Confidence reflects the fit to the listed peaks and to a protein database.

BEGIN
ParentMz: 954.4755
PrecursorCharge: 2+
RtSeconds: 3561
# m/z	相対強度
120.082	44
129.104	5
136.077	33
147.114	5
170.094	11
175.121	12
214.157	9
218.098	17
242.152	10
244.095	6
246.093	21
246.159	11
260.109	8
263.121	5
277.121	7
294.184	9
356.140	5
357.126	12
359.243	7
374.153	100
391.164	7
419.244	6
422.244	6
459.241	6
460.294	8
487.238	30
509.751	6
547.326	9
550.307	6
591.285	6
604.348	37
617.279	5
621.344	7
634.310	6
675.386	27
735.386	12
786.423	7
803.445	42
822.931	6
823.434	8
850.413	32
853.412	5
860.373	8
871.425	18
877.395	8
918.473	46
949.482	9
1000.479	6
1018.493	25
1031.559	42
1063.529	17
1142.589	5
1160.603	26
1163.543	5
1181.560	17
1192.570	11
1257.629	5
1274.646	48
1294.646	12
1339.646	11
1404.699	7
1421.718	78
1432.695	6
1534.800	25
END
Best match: NMQIFNELDQAGSTLAR [0.99]
Modifications: none
Error: +8.2 ppm
Explained intensity: 72%
Bond coverage: 15 of 16
Protein: Heme oxygenase 2 (HMOX2, P30519)
Organism: Homo sapiens
Neutral mass: 1906.936 Da
Order not fixed by the main ion series: N1-M2
Identified fragments:
mz,ion
374.153,b3
1421.718,y13
1274.646,y12
918.473,y9
120.082,imm(F)
803.445,y8
1031.559,y10
604.348,y6
487.238,b4
675.386,y7
1160.603,y11
1534.800,y14
246.093,b2
218.098,a2
357.126,b3-NH3
175.121,y1
246.159,y2
242.152,int. QI
547.326,y5
214.157,int. QI-CO
860.373,b7-NH3
460.294,y4
260.109,int. MQ
877.395,b7
823.434,y15-H2O++ M+1
1404.699,y13-NH3
359.243,y3
391.164,int. FNE
786.423,y8-NH3
822.931,y15-H2O++
244.095,int. NE
634.310,b5
459.241,a4
1257.629,y12-NH3
356.140,b3-H2O
617.279,b5-NH3
1142.589,y11-H2O

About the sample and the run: The material is from Homo sapiens. Fragmentation technique: HCD.